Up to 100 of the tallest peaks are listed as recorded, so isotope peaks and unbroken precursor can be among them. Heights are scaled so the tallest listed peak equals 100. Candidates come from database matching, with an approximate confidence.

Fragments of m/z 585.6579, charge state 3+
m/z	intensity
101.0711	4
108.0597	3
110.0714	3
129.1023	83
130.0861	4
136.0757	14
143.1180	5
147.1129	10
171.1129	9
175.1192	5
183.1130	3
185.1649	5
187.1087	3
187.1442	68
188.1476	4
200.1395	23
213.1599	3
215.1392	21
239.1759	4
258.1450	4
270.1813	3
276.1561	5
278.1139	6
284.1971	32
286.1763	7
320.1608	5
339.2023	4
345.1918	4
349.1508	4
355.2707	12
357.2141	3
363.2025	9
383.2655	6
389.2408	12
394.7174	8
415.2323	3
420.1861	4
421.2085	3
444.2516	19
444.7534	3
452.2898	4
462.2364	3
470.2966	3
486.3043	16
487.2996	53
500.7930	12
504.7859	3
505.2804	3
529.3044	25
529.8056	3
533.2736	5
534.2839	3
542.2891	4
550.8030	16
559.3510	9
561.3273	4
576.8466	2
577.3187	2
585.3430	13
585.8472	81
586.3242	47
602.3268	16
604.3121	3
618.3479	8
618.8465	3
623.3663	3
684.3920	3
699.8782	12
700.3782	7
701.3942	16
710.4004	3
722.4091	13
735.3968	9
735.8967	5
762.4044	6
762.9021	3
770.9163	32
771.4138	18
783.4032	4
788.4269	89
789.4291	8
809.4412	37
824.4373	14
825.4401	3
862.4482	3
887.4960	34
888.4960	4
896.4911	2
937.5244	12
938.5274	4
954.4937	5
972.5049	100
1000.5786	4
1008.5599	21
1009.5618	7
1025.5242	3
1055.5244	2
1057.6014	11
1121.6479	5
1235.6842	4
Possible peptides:
1. TLAAYNLAINSHPNKK (99%)
Mods: none | Theoretical neutral mass: 1753.9475 Da | Intensity explained: 34% | Bonds covered: 12 of 15 | Taxon: Cellulophaga lytica
Annotation:
  147.1129 y1
  486.3043 y4
  623.3663 y5
  710.4004 y6
  824.4373 y7
  937.5244 y8
  1008.5599 y9
  504.7859 y9^2
  1121.6479 y10
  561.3273 y10^2
  1235.6842 y11
  618.3479 y11^2
  699.8782 y12^2
  735.3968 y13^2
  770.9163 y14^2
  215.1392 b2
  286.1763 b3
  357.2141 b4
  129.1023 y1-18
  130.0861 y1-17
  762.4044 y14-17^2
  339.2023 b4-18
  187.1442 a2
  349.1508 internal AYN
  420.1861 internal AAYN
  462.2364 internal AYNL
  110.0714 immonium H
  136.0757 immonium Y
  188.1476 a2+i
  618.8465 y11^2+i
  700.3782 y12^2+i
  735.8967 y13^2+i
  762.9021 y14-17^2+i
  771.4138 y14^2+i
  825.4401 y7+i
  938.5274 y8+i
  1009.5618 y9+i
Further peaks fit a co-eluting peptide: AKYSYGILEK (2+), giving b2 200.1395, y2 276.1561, b3 363.2025, y3 389.2408, y6 722.4091, b7 783.4032, y7 809.4412, b8 896.4911, y8 972.5049

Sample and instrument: The study covers Cellulophaga lytica and Pseudosulfitobacter pseudonitzschiae. Protease for the digest: trypsin. Measured on Orbitrap Exploris 480 (HCD).